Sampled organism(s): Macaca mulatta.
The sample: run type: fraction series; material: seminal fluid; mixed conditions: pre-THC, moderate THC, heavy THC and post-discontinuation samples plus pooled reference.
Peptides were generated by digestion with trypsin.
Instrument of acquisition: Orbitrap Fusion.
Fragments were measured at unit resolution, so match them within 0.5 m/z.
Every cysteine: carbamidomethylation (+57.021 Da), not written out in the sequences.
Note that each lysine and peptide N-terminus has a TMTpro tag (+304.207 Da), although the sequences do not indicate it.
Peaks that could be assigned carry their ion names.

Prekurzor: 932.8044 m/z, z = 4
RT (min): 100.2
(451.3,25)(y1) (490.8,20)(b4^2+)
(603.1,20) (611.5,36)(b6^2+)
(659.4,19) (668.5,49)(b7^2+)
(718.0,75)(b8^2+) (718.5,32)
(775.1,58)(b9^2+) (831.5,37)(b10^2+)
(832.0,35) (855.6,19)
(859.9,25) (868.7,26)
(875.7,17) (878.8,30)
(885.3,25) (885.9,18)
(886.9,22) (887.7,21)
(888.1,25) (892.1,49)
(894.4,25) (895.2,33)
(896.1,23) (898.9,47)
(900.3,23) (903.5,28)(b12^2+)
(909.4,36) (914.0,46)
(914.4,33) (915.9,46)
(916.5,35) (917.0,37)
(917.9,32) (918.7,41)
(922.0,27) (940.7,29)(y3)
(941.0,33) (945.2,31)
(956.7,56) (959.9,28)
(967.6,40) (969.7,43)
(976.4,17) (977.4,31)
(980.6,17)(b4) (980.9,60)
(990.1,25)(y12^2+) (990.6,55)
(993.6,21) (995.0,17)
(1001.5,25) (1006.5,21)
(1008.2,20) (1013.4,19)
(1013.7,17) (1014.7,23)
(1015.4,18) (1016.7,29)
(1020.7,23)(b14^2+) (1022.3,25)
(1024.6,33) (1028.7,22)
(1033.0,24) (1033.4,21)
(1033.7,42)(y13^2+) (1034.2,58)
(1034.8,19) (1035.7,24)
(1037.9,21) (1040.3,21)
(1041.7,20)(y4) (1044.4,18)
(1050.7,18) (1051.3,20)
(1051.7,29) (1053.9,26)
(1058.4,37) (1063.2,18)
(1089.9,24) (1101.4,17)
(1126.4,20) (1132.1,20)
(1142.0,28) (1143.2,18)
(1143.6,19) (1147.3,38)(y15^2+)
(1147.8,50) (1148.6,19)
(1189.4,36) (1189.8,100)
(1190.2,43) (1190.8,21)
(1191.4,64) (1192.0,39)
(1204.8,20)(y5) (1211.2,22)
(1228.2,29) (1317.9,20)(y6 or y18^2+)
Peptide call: KTAALQNVNISGSFELQLYTGKK at M+1 (90%)
PTMs: only the fixed ones
Formula: C144[13C]28H284N34[15N]8O47
Monoisotopic mass: 3726.1826 Da
Share of listed intensity explained: 19%
Stretches of unproven order: K1-A4, L5-Q6, S13-F14, E15-L18, G21-K22